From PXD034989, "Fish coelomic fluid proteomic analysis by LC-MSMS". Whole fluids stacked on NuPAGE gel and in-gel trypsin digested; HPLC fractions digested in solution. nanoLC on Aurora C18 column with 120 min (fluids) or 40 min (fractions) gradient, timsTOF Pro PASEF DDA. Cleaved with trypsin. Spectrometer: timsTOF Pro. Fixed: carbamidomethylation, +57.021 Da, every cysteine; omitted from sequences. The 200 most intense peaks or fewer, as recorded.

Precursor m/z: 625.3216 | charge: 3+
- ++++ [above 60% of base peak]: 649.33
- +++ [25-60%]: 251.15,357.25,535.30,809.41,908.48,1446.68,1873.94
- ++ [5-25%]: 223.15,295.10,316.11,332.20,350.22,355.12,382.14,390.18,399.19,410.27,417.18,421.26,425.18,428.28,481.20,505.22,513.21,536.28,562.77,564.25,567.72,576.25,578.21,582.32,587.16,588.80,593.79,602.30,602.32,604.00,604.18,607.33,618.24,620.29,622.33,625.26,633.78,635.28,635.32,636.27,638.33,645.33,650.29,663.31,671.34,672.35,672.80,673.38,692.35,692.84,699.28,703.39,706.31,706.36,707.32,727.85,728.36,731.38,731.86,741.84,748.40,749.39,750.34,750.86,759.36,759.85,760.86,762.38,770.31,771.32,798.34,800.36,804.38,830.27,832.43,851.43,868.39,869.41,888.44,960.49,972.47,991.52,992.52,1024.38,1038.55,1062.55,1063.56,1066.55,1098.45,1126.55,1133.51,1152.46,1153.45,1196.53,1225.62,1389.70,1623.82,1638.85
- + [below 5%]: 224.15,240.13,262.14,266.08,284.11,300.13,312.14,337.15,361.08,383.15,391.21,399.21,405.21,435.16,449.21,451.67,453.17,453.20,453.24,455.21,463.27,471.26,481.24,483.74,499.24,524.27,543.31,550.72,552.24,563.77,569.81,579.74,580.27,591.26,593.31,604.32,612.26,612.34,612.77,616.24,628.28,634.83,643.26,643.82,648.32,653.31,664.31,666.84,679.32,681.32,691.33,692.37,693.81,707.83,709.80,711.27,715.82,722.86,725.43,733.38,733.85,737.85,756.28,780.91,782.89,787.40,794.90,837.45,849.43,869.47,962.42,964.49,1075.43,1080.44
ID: HLVANNVAM(+15.99)VHEDAPLK, secure
Formula: C81H132N24O25S
Explained intensity: 39%
Bond coverage: 12 of 16
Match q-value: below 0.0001
Fragment assignments: 223.15 a(2), 251.15 b(2), 300.13 internal ANN, 316.11 internal EDA, 332.20 b(3)-H2O, 350.22 b(3), 357.25 y(3), 382.14 internal HED, 399.19 internal VANN, 405.21 y(7)++, 410.27 y(4)-H2O, 421.26 b(4), 428.28 y(4), 453.17 internal HEDA, 481.20 internal VHED, 483.74 b(9)++, 513.21 internal M(+15.99)VHE, 524.27 b(10)-H2O++, 535.30 b(5), 543.31 y(5), 604.32 y(11)-H2O++, 649.33 b(6), 672.35 y(6), 731.38 b(7)-NH3, 748.40 b(7), 750.34 b(14)-H2O++, 750.86 b(14)-NH3++, 759.36 b(14)++, 809.41 y(7), 908.48 y(8), 991.52 y(9)-CH4SO, 1062.55 y(10)-CH4SO, 1063.56 y(10)-CH4SO isotope, 1126.55 y(10), 1225.62 y(11), 1446.68 b(13), 1623.82 y(15)